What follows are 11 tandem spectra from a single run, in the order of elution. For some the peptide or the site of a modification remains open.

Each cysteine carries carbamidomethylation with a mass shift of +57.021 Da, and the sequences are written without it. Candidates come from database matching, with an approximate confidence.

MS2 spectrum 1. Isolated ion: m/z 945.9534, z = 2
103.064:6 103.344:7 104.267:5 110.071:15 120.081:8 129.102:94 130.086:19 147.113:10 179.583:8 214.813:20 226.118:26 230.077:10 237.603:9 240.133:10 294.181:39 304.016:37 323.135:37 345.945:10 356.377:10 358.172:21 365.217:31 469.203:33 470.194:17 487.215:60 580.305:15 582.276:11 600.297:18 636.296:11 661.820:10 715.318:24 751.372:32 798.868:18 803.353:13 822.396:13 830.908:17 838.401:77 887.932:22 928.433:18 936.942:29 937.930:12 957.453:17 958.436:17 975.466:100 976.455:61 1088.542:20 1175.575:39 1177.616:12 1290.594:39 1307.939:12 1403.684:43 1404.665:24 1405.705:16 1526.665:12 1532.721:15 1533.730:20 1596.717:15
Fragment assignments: y1 at 147.113; y2 at 294.181; y3 at 365.217; y5 at 580.305; y7 at 751.372; y8 at 838.401; y9 at 975.466; y10 at 1088.542; y11 at 1175.575; y12 at 1290.594; y13 at 1403.684; y14 at 1532.721; y15++ at 830.908; y16++ at 887.932; b2 at 230.077; b3 at 358.172; b4 at 487.215; b5 at 600.297; b6 at 715.318; b15 at 1596.717; b15++ at 798.868; y1-H2O at 129.102; y1-NH3 at 130.086; y9-H2O at 957.453; y9-NH3 at 958.436; y15-NH3++ at 822.396; b4-H2O at 469.203; b4-NH3 at 470.194; parent-NH3++ at 936.942; immonium H at 110.071; immonium F at 120.081; y14 iso1 at 1533.730
ID: DNKELDSIHSGNTNAFK at M+1
Confidence: confident

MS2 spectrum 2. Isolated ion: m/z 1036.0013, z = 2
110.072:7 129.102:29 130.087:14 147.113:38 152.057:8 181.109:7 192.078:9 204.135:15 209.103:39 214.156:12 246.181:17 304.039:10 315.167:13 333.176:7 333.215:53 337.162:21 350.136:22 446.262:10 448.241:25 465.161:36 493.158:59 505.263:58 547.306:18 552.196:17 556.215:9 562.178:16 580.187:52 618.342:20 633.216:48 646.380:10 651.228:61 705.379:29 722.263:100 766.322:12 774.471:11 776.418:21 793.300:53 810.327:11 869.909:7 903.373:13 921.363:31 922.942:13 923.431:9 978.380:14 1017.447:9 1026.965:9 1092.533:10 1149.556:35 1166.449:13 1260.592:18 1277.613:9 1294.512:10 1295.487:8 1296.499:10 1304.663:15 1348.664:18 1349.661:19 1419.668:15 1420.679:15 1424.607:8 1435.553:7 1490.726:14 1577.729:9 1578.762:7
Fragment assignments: y1 at 147.113; y2 at 204.135; y3 at 333.176; y4 at 446.262; y5 at 547.306; y6 at 646.380; y7 at 774.471; y11 at 1304.663; y12 at 1490.726; b2 at 209.103; b3 at 337.162; b6 at 766.322; b7 at 903.373; b10 at 1296.499; b11 at 1424.607; y1-H2O at 129.102; y1-NH3 at 130.087; y3-H2O at 315.167; y15-NH3++ at 922.942; a2 at 181.109; parent-NH3++ at 1026.965; immonium H at 110.072
ID: AHQENWHMFDKVTLEGK at M+1
Confidence: confident

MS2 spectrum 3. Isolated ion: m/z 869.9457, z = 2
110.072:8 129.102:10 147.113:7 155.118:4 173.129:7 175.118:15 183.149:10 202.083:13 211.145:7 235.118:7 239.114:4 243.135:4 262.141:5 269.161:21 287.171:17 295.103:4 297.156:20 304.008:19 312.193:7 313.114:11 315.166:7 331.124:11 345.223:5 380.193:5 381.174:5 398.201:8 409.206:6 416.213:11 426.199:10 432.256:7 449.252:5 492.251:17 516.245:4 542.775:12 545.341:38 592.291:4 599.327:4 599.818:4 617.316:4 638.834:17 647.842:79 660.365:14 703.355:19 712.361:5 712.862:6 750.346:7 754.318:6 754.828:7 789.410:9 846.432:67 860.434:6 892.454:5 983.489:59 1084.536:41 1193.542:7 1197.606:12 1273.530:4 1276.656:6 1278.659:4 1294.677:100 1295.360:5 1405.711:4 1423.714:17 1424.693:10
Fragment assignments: y1 at 175.118; y3 at 345.223; y4 at 432.256; y5 at 545.341; y6 at 660.365; y7 at 789.410; y8 at 846.432; y9 at 983.489; y9++ at 492.251; y10 at 1084.536; y10++ at 542.775; y12 at 1294.677; y12++ at 647.842; y13 at 1423.714; y13++ at 712.361; b3 at 202.083; b4 at 315.166; b9 at 892.454; b12 at 1193.542; y12-H2O at 1276.656; y12-H2O++ at 638.834; y13-H2O at 1405.711; y13-H2O++ at 703.355; b4-H2O at 297.156; b5-H2O at 426.199; a4 at 287.171; parent-H2O++ at 860.434; int(PL-CO) at 183.149; int(PL) at 211.145; int(TH) at 239.114; int(IE) at 243.135; int(PLT) at 312.193; int(PLTH) at 449.252; immonium H at 110.072; y13++ iso1 at 712.862
ID: GGSIEPLTHGEDISGIR at M+1
Confidence: confident

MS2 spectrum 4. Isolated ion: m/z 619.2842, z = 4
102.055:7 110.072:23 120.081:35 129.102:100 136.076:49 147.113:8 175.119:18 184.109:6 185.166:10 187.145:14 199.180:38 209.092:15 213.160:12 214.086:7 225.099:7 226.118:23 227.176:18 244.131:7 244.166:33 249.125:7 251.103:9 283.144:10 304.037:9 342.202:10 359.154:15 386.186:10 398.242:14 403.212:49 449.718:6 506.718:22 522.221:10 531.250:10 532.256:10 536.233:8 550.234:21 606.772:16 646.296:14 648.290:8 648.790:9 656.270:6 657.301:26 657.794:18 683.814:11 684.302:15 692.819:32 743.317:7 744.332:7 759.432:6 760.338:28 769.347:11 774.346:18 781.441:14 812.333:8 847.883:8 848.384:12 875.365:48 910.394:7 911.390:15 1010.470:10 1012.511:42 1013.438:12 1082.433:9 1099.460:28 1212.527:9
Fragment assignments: y1 at 175.119; y3 at 403.212; y4 at 532.256; y5 at 646.296; y6 at 760.338; y7 at 875.365; y8++ at 506.718; y9 at 1099.460; y9++ at 550.234; y10 at 1212.527; y10++ at 606.772; y11++ at 657.301; y12++ at 692.819; y13++ at 774.346; y14++ at 847.883; b2 at 244.131; b3 at 359.154; b4 at 522.221; y3-NH3 at 386.186; y6-NH3 at 743.317; y9-NH3 at 1082.433; y11-H2O++ at 648.290; y11-NH3++ at 648.790; y12-H2O++ at 683.814; y12-NH3++ at 684.302; b2-H2O at 226.118; b8-H2O++ at 536.233; b14-H2O++ at 848.384; int(SH) at 225.099; immonium E at 102.055; immonium H at 110.072; immonium F at 120.081; immonium Y at 136.076
ID: DKDYKEFYATLSHDNNEPMR at M+1
Confidence: confident

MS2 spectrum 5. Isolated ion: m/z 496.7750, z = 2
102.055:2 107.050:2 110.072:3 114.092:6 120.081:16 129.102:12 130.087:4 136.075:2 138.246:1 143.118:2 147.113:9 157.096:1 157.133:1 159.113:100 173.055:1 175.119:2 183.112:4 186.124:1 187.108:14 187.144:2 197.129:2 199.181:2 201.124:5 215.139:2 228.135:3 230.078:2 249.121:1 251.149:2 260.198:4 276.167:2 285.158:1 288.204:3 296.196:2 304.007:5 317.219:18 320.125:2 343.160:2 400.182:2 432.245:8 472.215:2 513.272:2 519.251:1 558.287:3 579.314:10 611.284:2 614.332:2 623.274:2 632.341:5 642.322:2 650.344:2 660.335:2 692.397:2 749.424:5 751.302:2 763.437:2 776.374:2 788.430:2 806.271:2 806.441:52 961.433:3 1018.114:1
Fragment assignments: y1 at 147.113; y2 at 260.198; y3 at 317.219; y4 at 432.245; y5 at 579.314; y6 at 692.397; y7 at 749.424; y8 at 806.441; b2 at 187.108; y1-H2O at 129.102; y1-NH3 at 130.087; y8-H2O at 788.430; a2 at 159.113; int(VG) at 157.096; int(DG) at 173.055; int(GGL) at 228.135; int(FDG) at 320.125; immonium F at 120.081
ID: SVGGLFDGLK
Confidence: confident

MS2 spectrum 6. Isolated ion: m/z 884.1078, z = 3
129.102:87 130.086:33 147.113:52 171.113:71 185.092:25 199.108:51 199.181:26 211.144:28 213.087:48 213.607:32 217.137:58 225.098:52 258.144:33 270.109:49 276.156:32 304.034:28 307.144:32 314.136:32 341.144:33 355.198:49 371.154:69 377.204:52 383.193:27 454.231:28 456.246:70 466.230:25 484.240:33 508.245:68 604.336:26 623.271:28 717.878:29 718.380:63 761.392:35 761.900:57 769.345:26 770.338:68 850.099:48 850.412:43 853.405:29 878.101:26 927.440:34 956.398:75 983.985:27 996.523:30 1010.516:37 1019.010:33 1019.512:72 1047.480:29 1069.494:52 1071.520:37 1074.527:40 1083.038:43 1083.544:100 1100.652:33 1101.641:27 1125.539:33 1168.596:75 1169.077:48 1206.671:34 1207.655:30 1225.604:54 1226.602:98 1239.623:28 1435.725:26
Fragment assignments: y1 at 147.113; y2 at 276.156; y3 at 377.204; y4 at 508.245; y5 at 623.271; y6 at 770.338; y8 at 956.398; y9 at 1069.494; y18++ at 1019.010; y19++ at 1083.038; y22++ at 1225.604; b2 at 199.108; b3 at 314.136; b4 at 371.154; b5 at 484.240; y1-H2O at 129.102; y1-NH3 at 130.086; y2-H2O at 258.144; y19-NH3++ at 1074.527; b5-H2O at 466.230; a2 at 171.113; a5 at 456.246; int(PDG) at 270.109; int(PDGI) at 383.193; y18++ iso1 at 1019.512; y19++ iso1 at 1083.544
ID: TPDGIQAIRPMKDGVIADFDMTEK at M+2
Confidence: confident

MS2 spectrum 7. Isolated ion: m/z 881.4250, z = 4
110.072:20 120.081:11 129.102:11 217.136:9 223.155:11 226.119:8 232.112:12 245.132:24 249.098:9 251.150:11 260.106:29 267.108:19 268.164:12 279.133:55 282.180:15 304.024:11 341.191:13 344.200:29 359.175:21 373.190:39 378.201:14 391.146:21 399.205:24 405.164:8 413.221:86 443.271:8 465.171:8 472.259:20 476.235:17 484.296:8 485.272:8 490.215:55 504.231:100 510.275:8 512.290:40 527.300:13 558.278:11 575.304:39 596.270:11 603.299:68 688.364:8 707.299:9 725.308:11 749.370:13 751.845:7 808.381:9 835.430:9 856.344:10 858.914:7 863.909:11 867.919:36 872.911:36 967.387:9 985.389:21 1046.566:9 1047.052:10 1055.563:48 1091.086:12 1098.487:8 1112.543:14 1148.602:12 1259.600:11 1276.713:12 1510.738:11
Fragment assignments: y3 at 341.191; y7 at 749.370; y19++ at 1055.563; y20++ at 1091.086; y21++ at 1148.602; b2 at 267.108; b5 at 596.270; b6 at 725.308; b7 at 856.344; b8 at 985.389; b9 at 1098.487; b12++ at 707.299; y1-H2O at 129.102; y19-H2O++ at 1046.566; y19-NH3++ at 1047.052; b2-H2O at 249.098; b4-H2O at 465.171; b8-H2O at 967.387; immonium H at 110.072
ID: EHSEIEMELEDAPQLERPPVVTIMGHVDHGK
Confidence: probable

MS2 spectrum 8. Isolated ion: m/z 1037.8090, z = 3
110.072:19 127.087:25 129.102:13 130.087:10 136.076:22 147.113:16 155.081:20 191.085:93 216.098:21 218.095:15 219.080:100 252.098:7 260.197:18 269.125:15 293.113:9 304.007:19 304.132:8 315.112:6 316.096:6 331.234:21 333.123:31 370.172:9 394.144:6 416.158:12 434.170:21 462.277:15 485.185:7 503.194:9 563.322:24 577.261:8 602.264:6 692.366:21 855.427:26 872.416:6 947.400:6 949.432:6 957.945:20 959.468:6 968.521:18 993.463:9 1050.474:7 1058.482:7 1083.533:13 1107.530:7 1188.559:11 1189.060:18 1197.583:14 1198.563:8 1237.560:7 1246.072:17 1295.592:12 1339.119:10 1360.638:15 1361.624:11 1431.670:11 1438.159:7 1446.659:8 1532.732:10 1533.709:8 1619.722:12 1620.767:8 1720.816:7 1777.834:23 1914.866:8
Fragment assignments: y1 at 147.113; y2 at 260.197; y3 at 331.234; y4 at 462.277; y5 at 563.322; y6 at 692.366; y7 at 855.427; y8 at 968.521; y9 at 1083.533; y10 at 1197.583; y11 at 1360.638; y12 at 1431.670; y13 at 1532.732; y15 at 1720.816; y16 at 1777.834; y17 at 1914.866; y17++ at 957.945; y18++ at 993.463; y19++ at 1050.474; y21++ at 1188.559; y22++ at 1246.072; y23++ at 1295.592; y24++ at 1339.119; y26++ at 1446.659; b2 at 219.080; b3 at 333.123; b4 at 434.170; y1-H2O at 129.102; y1-NH3 at 130.087; y17-NH3++ at 949.432; y22-NH3++ at 1237.560; y26-NH3++ at 1438.159; b2-CH4SO at 155.081; b3-CH4SO at 269.125; b3-H2O at 315.112; b3-NH3 at 316.096; b4-CH4SO at 370.172; b4-H2O at 416.158; b5-H2O at 503.194; b6-H2O at 602.264; a2 at 191.085; int(NT) at 216.098; int(YE) at 293.113; int(TMA) at 304.132; immonium H at 110.072; immonium Y at 136.076; y21++ iso1 at 1189.060
ID: M[Oxidation]ANTSVDYINAHGTSTAYNDLYETMALK at M+1
Confidence: confident

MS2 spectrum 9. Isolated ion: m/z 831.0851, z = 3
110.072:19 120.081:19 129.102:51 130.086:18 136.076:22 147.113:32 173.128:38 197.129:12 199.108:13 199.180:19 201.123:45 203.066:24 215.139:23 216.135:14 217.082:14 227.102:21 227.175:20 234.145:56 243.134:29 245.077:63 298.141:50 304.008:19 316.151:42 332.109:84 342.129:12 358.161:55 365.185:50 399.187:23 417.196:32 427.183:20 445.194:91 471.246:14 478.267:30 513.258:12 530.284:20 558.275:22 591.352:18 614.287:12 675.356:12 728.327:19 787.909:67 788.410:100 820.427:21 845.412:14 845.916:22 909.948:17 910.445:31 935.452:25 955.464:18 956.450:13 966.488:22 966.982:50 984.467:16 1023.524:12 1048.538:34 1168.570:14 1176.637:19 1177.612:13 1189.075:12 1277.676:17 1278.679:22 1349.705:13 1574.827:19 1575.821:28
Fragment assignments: y1 at 147.113; y2 at 234.145; y3 at 365.185; y4 at 478.267; y5 at 591.352; y7 at 820.427; y8 at 935.452; y9 at 1048.538; y10 at 1176.637; y11 at 1277.676; y14 at 1574.827; y14++ at 787.909; y15++ at 845.412; y16++ at 909.948; y17++ at 966.488; b2 at 201.123; b3 at 316.151; b4 at 445.194; b5 at 558.275; y1-H2O at 129.102; y1-NH3 at 130.086; y2-H2O at 216.135; b3-H2O at 298.141; b4-H2O at 427.183; a2 at 173.128; a4 at 417.196; a5 at 530.284; int(PE-CO) at 199.108; int(IL-CO) at 199.180; int(SD) at 203.066; int(EI-CO) at 215.139; int(DE-CO) at 217.082; int(PE) at 227.102; int(IL) at 227.175; int(EI) at 243.134; int(DE) at 245.077; int(SDE) at 332.109; int(EDP) at 342.129; int(DEI) at 358.161; int(PEAT) at 399.187; int(DEIL) at 471.246; y14++ iso1 at 788.410; y15++ iso1 at 845.916; y16++ iso1 at 910.445; y17++ iso1 at 966.982; y11 iso1 at 1278.679; y14 iso1 at 1575.821
ID: ISDEILEDPEATKLDNDILMSK at M+2
Confidence: confident

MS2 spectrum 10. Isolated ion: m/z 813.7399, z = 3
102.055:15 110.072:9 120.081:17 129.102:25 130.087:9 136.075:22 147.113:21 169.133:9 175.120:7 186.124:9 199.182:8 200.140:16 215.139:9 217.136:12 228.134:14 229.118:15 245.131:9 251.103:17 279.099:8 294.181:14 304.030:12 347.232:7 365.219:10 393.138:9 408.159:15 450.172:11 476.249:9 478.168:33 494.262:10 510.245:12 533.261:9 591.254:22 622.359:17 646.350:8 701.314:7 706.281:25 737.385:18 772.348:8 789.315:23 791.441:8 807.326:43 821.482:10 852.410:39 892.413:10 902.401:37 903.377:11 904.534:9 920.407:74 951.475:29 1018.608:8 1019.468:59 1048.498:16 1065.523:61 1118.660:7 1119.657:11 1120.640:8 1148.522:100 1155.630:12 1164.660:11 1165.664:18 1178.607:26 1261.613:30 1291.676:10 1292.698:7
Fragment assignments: y1 at 147.113; y2 at 294.181; y3 at 365.219; y4 at 494.262; y5 at 622.359; y6 at 737.385; y7 at 852.410; y8 at 951.475; y8++ at 476.249; y9 at 1065.523; y9++ at 533.261; y10 at 1178.607; y11 at 1291.676; y11++ at 646.350; b5 at 478.168; b6 at 591.254; b7 at 706.281; b8 at 807.326; b9 at 920.407; b10 at 1019.468; b10++ at 510.245; b11 at 1148.522; b12 at 1261.613; y1-H2O at 129.102; y1-NH3 at 130.087; y9-NH3 at 1048.498; b8-H2O at 789.315; b9-H2O at 902.401; b9-NH3 at 903.377; a5 at 450.172; a9 at 892.413; int(LN-CO) at 200.140; int(TL) at 215.139; int(LN) at 228.134; int(LD) at 229.118; immonium E at 102.055; immonium H at 110.072; immonium F at 120.081
ID: GN[Ammonia-loss]GEHLDTLVELLNVDDKEAFK
Confidence: likely

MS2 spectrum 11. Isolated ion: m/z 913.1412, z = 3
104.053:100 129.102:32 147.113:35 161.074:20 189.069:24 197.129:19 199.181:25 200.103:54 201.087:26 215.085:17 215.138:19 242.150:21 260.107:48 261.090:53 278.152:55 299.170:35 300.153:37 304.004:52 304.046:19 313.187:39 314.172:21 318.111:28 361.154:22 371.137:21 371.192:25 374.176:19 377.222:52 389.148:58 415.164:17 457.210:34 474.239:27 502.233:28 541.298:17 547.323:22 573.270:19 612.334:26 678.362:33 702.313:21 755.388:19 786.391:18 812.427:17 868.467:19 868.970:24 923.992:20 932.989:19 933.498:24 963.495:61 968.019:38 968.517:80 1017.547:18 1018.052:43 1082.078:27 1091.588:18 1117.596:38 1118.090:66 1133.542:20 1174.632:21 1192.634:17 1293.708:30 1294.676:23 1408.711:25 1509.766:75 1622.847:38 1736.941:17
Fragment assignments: y1 at 147.113; y2 at 278.152; y3 at 377.222; y5 at 547.323; y6 at 678.362; y9 at 963.495; y10 at 1091.588; y11 at 1192.634; y12 at 1293.708; y13 at 1408.711; y14 at 1509.766; y14++ at 755.388; y15 at 1622.847; y16++ at 868.467; y18++ at 968.019; y19++ at 1017.547; y20++ at 1082.078; y21++ at 1117.596; b3 at 260.107; b4 at 389.148; b5 at 502.233; b6 at 573.270; b7 at 702.313; y1-H2O at 129.102; y11-H2O at 1174.632; y17-NH3++ at 923.992; b4-H2O at 371.137; a4 at 361.154; a5 at 474.239; int(GM-CO) at 161.074; int(GM) at 189.069; int(IT-H2O) at 197.129; int(AQ) at 200.103; int(AE) at 201.087; int(IT) at 215.138; int(QL) at 242.150; int(ME) at 261.090; int(VAQ) at 299.170; int(AEV) at 300.153; int(AQL) at 313.187; int(ELA) at 314.172; int(GME) at 318.111; int(AEVA) at 371.192; int(MEL) at 374.176; immonium M at 104.053; y16++ iso1 at 868.970; y18++ iso1 at 968.517; y19++ iso1 at 1018.052; y21++ iso1 at 1118.090
ID: AGMELAEVAQLITDTTKGEVMGIVMK at M+2
Confidence: confident

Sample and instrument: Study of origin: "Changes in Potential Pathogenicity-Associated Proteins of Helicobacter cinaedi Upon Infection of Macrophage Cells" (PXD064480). Sample species: Helicobacter cinaedi CCUG 18818 = ATCC BAA-847. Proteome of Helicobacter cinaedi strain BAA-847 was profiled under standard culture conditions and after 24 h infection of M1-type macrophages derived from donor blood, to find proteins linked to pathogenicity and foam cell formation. Recorded for this sample: strain: ATCC BAA-847. Digestion enzyme: trypsin. These spectra were measured on Q Exactive HF.